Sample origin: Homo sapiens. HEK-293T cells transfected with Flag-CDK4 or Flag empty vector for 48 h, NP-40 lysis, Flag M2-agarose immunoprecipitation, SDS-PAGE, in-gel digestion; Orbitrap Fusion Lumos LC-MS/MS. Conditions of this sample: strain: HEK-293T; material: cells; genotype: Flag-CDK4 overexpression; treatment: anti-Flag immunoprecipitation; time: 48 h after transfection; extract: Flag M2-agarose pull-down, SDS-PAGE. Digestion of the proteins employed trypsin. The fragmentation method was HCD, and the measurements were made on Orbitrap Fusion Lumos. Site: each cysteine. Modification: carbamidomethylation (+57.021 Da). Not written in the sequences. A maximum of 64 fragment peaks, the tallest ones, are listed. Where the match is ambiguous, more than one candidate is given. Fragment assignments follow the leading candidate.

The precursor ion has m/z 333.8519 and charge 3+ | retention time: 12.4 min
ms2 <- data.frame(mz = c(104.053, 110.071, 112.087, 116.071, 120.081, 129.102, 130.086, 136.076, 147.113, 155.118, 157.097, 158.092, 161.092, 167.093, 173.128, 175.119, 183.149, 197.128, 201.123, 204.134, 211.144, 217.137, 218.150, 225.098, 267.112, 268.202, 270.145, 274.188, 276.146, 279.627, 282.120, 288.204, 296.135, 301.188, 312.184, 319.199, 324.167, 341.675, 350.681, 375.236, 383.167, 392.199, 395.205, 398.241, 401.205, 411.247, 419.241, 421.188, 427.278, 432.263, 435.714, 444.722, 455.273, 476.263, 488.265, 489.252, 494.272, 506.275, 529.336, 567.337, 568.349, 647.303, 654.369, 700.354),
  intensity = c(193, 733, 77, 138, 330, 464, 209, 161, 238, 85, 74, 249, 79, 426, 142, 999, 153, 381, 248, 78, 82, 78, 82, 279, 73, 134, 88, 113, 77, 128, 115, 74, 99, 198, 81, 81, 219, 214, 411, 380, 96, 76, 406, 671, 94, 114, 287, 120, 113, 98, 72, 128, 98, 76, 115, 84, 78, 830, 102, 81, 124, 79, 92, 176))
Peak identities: 175.119 y1 +R | 274.188 y2 +V | 375.236 y3 +T | 506.275 y4 +M | 225.098 b2 +HS | 324.167 b3 +V | 395.205 b4 +A | 494.272 b5 +V | 158.092 y1-NH3 | 488.265 y4-H2O | 489.252 y4-NH3 | 476.263 b5-H2O | 104.053 imm. M | 110.071 imm. H | 112.087 imm. R-NH3
ID: HSVAVMTVR (high)
Modified residues: none | Formula: C42H74N14O12S | Matched intensity: 38% | Bond coverage: 7 of 8 | Measured neutral mass: 998.534 Da | Order taken from the database: H1-S2